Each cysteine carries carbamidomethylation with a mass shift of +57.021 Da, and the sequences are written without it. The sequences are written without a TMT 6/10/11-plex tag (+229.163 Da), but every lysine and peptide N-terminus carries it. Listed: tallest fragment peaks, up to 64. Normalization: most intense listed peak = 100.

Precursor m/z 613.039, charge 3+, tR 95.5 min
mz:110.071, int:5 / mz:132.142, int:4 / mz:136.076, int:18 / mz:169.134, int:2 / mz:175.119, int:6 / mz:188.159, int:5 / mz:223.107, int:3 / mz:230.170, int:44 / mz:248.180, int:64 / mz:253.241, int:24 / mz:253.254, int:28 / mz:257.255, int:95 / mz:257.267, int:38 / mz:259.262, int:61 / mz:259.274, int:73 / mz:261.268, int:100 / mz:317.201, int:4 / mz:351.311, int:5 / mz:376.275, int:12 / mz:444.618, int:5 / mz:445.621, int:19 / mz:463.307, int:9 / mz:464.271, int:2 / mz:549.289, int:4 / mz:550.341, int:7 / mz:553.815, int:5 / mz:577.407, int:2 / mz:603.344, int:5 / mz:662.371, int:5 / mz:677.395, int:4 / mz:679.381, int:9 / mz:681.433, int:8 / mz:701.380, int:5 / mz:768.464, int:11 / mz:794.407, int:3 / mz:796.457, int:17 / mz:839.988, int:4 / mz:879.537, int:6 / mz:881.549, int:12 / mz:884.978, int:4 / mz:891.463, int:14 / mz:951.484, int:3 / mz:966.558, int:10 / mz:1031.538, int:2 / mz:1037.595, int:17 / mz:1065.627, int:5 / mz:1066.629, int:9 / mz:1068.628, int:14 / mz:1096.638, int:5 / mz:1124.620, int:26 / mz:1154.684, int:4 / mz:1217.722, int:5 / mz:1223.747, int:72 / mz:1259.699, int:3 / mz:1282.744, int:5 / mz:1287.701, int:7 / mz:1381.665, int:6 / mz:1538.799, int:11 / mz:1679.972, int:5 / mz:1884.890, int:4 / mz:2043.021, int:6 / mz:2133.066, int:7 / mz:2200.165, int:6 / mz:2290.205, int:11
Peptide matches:
  AYRPIQPVQAPVIR (strong)
Monoisotopic mass: 1836.0937 Da
Bond coverage: 6 of 13
Observed mass: 1836.095 Da
Order not shown by the fragments: A1-Y2, R3-Q6, P7-V8, P11-I13
Peaks accounted for:
mz:110.071, int:5, ann:unknown / mz:132.142, int:4, ann:unknown / mz:136.076, int:18, ann:Imm-Y / mz:169.134, int:2, ann:unknown / mz:175.119, int:6, ann:y1 / mz:188.159, int:5, ann:unknown / mz:223.107, int:3, ann:unknown / mz:230.170, int:44, ann:tag ion / mz:248.180, int:64, ann:unknown / mz:253.241, int:24, ann:unknown / mz:253.254, int:28, ann:unknown / mz:257.255, int:95, ann:unknown / mz:257.267, int:38, ann:unknown / mz:259.262, int:61, ann:unknown / mz:259.274, int:73, ann:unknown / mz:261.268, int:100, ann:unknown / mz:317.201, int:4, ann:unknown / mz:351.311, int:5, ann:unknown / mz:376.275, int:12, ann:unknown / mz:444.618, int:5, ann:unknown / mz:445.621, int:19, ann:unknown / mz:463.307, int:9, ann:unknown / mz:464.271, int:2, ann:b2 / mz:549.289, int:4, ann:unknown / mz:550.341, int:7, ann:unknown / mz:553.815, int:5, ann:unknown / mz:577.407, int:2, ann:unknown / mz:603.344, int:5, ann:b3-NH3 / mz:662.371, int:5, ann:unknown / mz:677.395, int:4, ann:b10++ / mz:679.381, int:9, ann:unknown / mz:681.433, int:8, ann:unknown / mz:701.380, int:5, ann:unknown / mz:768.464, int:11, ann:unknown / mz:794.407, int:3, ann:unknown / mz:796.457, int:17, ann:unknown / mz:839.988, int:4, ann:unknown / mz:879.537, int:6, ann:y8 / mz:881.549, int:12, ann:unknown / mz:884.978, int:4, ann:unknown / mz:891.463, int:14, ann:unknown / mz:951.484, int:3, ann:unknown / mz:966.558, int:10, ann:unknown / mz:1031.538, int:2, ann:unknown / mz:1037.595, int:17, ann:unknown / mz:1065.627, int:5, ann:unknown / mz:1066.629, int:9, ann:unknown / mz:1068.628, int:14, ann:unknown / mz:1096.638, int:5, ann:unknown / mz:1124.620, int:26, ann:unknown / mz:1154.684, int:4, ann:b8 / mz:1217.722, int:5, ann:unknown / mz:1223.747, int:72, ann:unknown / mz:1259.699, int:3, ann:unknown / mz:1282.744, int:5, ann:b9 / mz:1287.701, int:7, ann:unknown / mz:1381.665, int:6, ann:unknown / mz:1538.799, int:11, ann:unknown / mz:1679.972, int:5, ann:unknown / mz:1884.890, int:4, ann:unknown / mz:2043.021, int:6, ann:unknown / mz:2133.066, int:7, ann:unknown / mz:2200.165, int:6, ann:unknown / mz:2290.205, int:11, ann:unknown

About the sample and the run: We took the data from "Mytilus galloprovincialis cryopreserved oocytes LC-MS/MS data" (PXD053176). Derived from Mytilus galloprovincialis. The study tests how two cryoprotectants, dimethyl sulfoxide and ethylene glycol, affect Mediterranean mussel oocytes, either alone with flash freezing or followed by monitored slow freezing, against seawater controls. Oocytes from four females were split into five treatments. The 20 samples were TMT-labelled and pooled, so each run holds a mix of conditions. Experimental condition: material: oocytes; multiplexed conditions: seawater control, DMSO 1.5 M, ethylene glycol 1.5 M, each cryoprotectant with flash freezing or monitored slow freezing; fraction: 7. The proteins had been digested by trypsin. Tandem mass spectra were obtained on LTQ Orbitrap Elite.